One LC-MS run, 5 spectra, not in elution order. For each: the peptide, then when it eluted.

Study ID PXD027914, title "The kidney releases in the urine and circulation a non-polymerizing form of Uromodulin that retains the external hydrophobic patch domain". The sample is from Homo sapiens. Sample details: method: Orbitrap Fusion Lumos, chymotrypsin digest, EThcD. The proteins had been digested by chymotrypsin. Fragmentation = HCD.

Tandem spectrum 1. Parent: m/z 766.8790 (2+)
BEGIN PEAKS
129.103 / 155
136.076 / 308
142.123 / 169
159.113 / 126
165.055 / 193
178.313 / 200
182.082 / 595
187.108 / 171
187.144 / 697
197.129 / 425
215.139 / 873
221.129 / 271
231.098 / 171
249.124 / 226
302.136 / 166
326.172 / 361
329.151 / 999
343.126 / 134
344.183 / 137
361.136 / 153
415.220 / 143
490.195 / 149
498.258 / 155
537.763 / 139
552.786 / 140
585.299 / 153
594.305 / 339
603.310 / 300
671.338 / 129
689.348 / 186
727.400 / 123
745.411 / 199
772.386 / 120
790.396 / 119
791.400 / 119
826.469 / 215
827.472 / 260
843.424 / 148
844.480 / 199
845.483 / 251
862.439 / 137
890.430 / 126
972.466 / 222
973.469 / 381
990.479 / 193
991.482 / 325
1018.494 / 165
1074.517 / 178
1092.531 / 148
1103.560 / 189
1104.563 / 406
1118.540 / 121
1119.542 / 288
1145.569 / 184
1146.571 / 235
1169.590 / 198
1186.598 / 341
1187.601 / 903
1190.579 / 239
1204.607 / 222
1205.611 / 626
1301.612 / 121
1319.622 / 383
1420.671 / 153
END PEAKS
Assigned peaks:
182.082	y1
329.151	y2
1118.540	y10
215.139	b2
344.183	b3
415.220	b4
745.411	b7
844.480	b8
1103.560	b11
1204.607	b12
197.129	b2-H2O
326.172	b3-H2O
498.258	b5-H2O
727.400	b7-H2O
826.469	b8-H2O
1186.598	b12-H2O
187.144	a2
221.129	internal TF-CO
231.098	internal TE
249.124	internal TF
302.136	internal TEA
361.136	internal GSDT
136.076	immonium Y
Interpretation: ITEATKTVGSDTFY
Certainty: 99%
RT: 50.9 min

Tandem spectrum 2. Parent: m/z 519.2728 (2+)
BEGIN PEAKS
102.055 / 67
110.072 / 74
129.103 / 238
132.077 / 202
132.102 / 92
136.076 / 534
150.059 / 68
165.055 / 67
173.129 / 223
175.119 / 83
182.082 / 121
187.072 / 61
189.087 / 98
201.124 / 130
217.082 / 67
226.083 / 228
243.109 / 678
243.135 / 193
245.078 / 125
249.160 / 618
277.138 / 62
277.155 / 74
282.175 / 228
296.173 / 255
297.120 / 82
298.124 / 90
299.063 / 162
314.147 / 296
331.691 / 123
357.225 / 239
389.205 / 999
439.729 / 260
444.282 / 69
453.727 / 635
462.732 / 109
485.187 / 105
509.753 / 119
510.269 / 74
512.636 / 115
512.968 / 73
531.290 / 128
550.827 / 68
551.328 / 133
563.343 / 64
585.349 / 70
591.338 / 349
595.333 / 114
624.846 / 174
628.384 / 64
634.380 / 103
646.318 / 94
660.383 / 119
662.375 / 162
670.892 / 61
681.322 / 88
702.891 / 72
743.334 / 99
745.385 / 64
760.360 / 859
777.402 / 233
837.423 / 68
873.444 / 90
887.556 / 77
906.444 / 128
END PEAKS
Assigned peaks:
132.102	y1
681.322	y6
837.423	y7
201.124	b2
357.225	b3
591.338	b5
296.173	b5²⁺
662.375	b6
331.691	b6²⁺
777.402	b7
389.205	b7²⁺
906.444	b8
453.727	b8²⁺
243.135	y2-H2O
173.129	a2
563.343	a5
634.380	a6
510.269	precursor-H2O²⁺
187.072	internal AD
217.082	internal DE-CO
245.078	internal DE
102.055	immonium E
110.072	immonium H
Interpretation: SLRPHADEL
Certainty: 99%
RT: 14.0 min

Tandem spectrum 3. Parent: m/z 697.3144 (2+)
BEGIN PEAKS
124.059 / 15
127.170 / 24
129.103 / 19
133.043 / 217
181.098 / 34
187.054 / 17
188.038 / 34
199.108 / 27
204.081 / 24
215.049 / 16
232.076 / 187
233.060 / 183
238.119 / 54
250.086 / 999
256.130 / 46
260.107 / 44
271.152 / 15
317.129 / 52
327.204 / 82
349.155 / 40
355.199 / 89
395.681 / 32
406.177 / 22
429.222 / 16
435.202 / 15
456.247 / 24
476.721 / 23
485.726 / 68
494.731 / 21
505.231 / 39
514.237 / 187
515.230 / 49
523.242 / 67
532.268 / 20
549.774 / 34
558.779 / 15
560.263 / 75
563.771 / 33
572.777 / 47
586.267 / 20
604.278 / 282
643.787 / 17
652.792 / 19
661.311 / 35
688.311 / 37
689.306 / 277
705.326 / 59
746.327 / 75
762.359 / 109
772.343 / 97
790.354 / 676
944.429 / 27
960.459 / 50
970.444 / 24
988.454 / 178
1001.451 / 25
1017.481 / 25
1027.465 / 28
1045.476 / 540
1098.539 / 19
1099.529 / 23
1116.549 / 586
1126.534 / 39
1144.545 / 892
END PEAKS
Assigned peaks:
250.086	y2
349.155	y3
406.177	y4
604.278	y6
705.326	y7
271.152	b2
429.222	b4
560.263	b5
689.306	b6
790.354	b7
395.681	b7²⁺
988.454	b9
494.731	b9²⁺
1045.476	b10
523.242	b10²⁺
1144.545	b11
572.777	b11²⁺
652.792	b12²⁺
232.076	y2-H2O
586.267	y6-H2O
772.343	b7-H2O
435.202	b8-H2O²⁺
970.444	b9-H2O
485.726	b9-H2O²⁺
1027.465	b10-H2O
514.237	b10-H2O²⁺
1126.534	b11-H2O
563.771	b11-H2O²⁺
643.787	b12-H2O²⁺
532.268	a5
661.311	a6
762.359	a7
960.459	a9
1017.481	a10
1116.549	a11
688.311	precursor-H2O²⁺
181.098	internal TP-H2O
199.108	internal TP
238.119	internal PTG-H2O
256.130	internal PTG
260.107	internal VC[Carbamidomethyl]
317.129	internal GVC[Carbamidomethyl]
355.199	internal PTGV
515.230	internal PTGVC[Carbamidomethyl]
133.043	immonium C(cam)
Interpretation: RNTGMETPTGVC[Carbamidomethyl]A
Certainty: 99%
RT: 25.4 min

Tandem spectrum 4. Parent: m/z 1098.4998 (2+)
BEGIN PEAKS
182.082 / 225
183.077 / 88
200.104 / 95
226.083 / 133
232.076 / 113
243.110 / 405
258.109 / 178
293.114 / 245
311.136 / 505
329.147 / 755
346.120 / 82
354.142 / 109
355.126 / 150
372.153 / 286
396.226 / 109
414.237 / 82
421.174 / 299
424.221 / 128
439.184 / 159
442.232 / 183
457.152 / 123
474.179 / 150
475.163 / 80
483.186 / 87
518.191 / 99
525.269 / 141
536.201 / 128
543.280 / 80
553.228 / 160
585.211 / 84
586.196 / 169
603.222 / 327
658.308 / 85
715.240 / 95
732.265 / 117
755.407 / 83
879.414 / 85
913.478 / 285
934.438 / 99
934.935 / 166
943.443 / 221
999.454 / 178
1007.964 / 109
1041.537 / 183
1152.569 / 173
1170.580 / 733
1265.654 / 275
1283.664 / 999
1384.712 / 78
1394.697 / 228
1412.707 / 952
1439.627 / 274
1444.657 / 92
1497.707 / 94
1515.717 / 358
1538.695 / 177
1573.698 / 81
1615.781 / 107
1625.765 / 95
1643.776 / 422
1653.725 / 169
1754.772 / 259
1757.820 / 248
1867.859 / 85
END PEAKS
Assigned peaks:
182.082	y1
439.184	y3
553.228	y4
1439.627	y11
1538.695	y12
1653.725	y13
1754.772	y14
1867.859	y15
934.438	y15²⁺
329.147	b3
442.232	b4
543.280	b5
658.308	b6
913.478	b8
1041.537	b9
1170.580	b10
1283.664	b11
1412.707	b12
1515.717	b13
1643.776	b14
1757.820	b15
879.414	b15²⁺
943.443	b16²⁺
1007.964	b17²⁺
293.114	y2-H2O
421.174	y3-H2O
536.201	y4-NH3
183.077	b2-H2O
311.136	b3-H2O
424.221	b4-H2O
525.269	b5-H2O
1152.569	b10-H2O
1265.654	b11-H2O
1394.697	b12-H2O
1497.707	b13-H2O
1625.765	b14-H2O
934.935	b16-NH3²⁺
999.454	b17-NH3²⁺
414.237	a4
1384.712	a12
1615.781	a14
200.104	internal AQ
232.076	internal CQ
243.110	internal QN
258.109	internal QE
346.120	internal CQN
354.142	internal NQE-H2O
372.153	internal NQE
474.179	internal CQNQ
475.163	internal ECQN
Interpretation: EAQITDVRQEIECQNQEY
Certainty: 99%
RT: 79.5 min

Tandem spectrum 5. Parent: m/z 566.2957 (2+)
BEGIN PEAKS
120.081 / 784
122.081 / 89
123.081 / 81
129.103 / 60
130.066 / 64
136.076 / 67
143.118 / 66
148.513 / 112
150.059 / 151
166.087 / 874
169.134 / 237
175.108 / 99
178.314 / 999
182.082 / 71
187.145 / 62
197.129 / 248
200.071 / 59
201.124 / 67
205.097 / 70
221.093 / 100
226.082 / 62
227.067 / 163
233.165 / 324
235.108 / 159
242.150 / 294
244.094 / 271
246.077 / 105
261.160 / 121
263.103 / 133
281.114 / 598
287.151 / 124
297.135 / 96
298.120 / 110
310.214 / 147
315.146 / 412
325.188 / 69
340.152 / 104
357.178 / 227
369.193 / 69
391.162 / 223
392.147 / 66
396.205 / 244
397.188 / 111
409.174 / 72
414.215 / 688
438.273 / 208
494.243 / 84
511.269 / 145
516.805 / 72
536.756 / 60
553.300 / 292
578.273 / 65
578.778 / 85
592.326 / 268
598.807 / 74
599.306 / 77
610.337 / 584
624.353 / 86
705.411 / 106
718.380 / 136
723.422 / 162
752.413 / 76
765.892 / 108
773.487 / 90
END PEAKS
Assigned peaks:
166.087	y1
281.114	y2
409.174	y3
718.380	y6
315.146	b2
414.215	b3
511.269	b4
610.337	b5
723.422	b6
263.103	y2-H2O
391.162	y3-H2O
392.147	y3-NH3
297.135	b2-H2O
298.120	b2-NH3
396.205	b3-H2O
397.188	b3-NH3
494.243	b4-NH3
592.326	b5-H2O
705.411	b6-H2O
287.151	a2
169.134	internal VP-CO
197.129	internal VP
242.150	internal LQ
244.094	internal QD
310.214	internal PVL
357.178	internal LQD
438.273	internal PVLQ
553.300	internal PVLQD
120.081	immonium F
Interpretation: QWVPVLQDF
Certainty: 99%
RT: 142.5 min